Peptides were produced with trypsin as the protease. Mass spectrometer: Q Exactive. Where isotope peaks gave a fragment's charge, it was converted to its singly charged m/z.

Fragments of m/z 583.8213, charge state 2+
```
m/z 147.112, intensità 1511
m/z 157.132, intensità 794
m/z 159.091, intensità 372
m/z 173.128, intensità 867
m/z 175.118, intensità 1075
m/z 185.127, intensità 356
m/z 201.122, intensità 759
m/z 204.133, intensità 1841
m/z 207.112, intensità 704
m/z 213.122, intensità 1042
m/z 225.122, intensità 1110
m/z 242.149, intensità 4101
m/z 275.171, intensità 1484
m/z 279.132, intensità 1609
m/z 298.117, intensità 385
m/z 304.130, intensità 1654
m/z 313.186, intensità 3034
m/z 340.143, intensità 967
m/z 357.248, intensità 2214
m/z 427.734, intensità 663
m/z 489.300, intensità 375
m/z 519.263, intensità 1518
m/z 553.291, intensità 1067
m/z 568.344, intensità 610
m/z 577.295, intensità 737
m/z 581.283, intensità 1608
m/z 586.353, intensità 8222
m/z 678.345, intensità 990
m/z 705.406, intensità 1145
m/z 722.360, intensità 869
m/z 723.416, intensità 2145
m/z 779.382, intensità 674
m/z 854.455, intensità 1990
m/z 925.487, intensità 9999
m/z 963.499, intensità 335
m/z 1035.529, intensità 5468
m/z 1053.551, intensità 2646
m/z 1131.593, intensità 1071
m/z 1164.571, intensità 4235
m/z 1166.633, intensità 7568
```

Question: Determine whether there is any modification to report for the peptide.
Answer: No, none.

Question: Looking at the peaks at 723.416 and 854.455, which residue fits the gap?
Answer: The difference is 131.039, which corresponds to methionine (M), residue mass 131.040.

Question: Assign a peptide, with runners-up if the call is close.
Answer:
1. IQAMHPTLAGK (very high)

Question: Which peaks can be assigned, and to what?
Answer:
147.112,y1+
204.133,y2+
275.171,y3+
489.300,y5+
586.353,y6+
723.416,y7+
854.455,y8+
427.734,y8++
925.487,y9+
1053.551,y10+
242.149,b2+
313.186,b3+
581.283,b5+
678.345,b6+
779.382,b7+
963.499,b9+
568.344,y6-H2O+
705.406,y7-H2O+
1035.529,y10-H2O+
225.122,b2-NH3+
553.291,a5+
1166.633,parent+
157.132,internal-LA-CO
185.127,internal-LA
340.143,internal-AMH

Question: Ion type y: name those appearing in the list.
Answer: y1, y2, y3, y5, y6, y7, y8, y9 and y10.

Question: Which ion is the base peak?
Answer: m/z 925.487 is labelled y9+, which refers to the last 9 residues (AMHPTLAGK), charge 1+.

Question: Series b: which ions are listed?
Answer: b2, b3, b5, b6, b7 and b9.

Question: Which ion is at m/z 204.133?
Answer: m/z 204.133 is identified as y2+, representing the last 2 residues (GK), charge 1+.